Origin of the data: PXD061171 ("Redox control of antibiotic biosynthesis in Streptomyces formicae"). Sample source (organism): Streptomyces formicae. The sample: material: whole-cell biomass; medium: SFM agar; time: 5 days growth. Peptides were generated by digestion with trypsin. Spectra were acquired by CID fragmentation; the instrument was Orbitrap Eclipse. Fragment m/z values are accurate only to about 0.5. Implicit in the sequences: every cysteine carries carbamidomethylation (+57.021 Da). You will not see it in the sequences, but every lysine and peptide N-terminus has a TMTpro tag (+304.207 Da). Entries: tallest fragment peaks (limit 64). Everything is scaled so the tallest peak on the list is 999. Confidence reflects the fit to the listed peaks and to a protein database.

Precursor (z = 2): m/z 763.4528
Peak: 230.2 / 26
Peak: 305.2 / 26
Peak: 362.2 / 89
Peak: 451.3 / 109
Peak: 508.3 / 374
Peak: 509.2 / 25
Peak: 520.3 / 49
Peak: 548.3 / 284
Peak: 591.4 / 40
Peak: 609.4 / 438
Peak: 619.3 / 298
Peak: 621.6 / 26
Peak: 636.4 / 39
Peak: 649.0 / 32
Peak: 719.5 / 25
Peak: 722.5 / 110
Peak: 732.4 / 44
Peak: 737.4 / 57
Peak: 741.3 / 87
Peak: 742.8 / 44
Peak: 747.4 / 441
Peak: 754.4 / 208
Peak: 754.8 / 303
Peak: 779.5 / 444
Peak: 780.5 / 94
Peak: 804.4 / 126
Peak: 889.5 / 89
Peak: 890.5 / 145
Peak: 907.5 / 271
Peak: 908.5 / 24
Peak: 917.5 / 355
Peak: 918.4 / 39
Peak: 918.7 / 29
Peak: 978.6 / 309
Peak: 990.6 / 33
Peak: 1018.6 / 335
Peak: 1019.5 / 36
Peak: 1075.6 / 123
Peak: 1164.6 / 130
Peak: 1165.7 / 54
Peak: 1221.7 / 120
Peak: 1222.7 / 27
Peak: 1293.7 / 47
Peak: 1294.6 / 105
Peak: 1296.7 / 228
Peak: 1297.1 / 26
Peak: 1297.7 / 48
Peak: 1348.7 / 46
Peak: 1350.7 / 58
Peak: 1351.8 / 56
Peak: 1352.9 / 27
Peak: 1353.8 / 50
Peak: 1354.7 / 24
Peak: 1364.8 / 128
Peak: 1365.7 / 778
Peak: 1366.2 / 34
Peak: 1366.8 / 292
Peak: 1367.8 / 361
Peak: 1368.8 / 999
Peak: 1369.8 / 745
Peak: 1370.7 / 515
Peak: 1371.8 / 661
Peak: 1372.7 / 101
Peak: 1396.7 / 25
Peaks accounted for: 362.2 (b1) | 451.3 (y1) | 508.3 (y2) | 509.2 (y2 isotope) | 520.3 (a2) | 548.3 (b2) | 609.4 (y3) | 619.3 (b3) | 722.5 (y4) | 747.4 (b4) | 754.8 (precursor-H2O^2) | 779.5 (y5) | 780.5 (y5 isotope) | 804.4 (b5) | 889.5 (y6-H2O or a6) | 890.5 (y6-NH3) | 907.5 (y6) | 908.5 (y6 isotope) | 917.5 (b6) | 918.4 (b6 isotope) | 978.6 (y7) | 990.6 (a7) | 1018.6 (b7) | 1019.5 (b7 isotope) | 1075.6 (b8) | 1164.6 (y8) | 1165.7 (y8 isotope)
Top candidate: GWAQGLTGK
Posterior probability: 99%
Competing matches: none found
Mass error: +0.1 ppm
Share of listed intensity explained: 45%
Bond coverage: 8 of 8
Protein's organism: Streptomyces formicae
Neutral mass: 1524.891 Da
Residues whose order the peaks leave open: none